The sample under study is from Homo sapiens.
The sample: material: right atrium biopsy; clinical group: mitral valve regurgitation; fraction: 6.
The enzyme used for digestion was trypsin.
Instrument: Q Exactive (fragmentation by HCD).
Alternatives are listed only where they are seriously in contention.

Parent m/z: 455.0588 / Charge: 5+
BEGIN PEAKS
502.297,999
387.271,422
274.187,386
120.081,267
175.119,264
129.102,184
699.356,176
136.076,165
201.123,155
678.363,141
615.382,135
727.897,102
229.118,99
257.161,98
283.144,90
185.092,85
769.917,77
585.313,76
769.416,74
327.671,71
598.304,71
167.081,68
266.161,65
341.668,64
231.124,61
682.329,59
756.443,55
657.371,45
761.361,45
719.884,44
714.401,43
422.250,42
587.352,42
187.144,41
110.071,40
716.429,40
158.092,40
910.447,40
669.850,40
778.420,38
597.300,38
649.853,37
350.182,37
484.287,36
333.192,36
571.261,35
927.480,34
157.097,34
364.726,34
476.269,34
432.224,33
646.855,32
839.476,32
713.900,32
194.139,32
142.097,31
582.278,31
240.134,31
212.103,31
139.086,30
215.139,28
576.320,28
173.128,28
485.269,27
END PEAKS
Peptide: KHGVYNPNKIFGVTTLDIVR (high)
Modifications: none
Chemical formula: C104H167N29O28
Calculated mass: 2270.2535 Da
Error: +1.8 ppm
Explained intensity: 80%
Protein match: Malate dehydrogenase, mitochondrial (MDH2, P40926)
Residues: 157-176
Organism: Homo sapiens
Ions assigned: 175.12 y1; 274.19 y2; 387.27 y3; 194.14 y3^2; 502.30 y4; 615.38 y5; 716.43 y6; 266.16 b2; 422.25 b4; 585.31 b5; 699.36 b6; 350.18 b6^2; 910.45 b8; 576.32 b10^2; 649.85 b11^2; 678.36 b12^2; 727.90 b13^2; 778.42 b14^2; 158.09 y1-17; 257.16 y2-17; 484.29 y4-18; 485.27 y4-17; 682.33 b6-17; 341.67 b6-17^2; 669.85 b12-17^2; 769.42 b14-18^2; 129.10 GV-28 internal; 157.10 GV internal; 173.13 VT-28 internal; 187.14 TL-28 internal; 201.12 VT internal; 212.10 NP internal; 215.14 TL internal; 229.12 LD internal; 657.37 PNKIFG internal; 110.07 H immonium; 120.08 F immonium; 136.08 Y immonium; 769.92 b14-18^2 M+1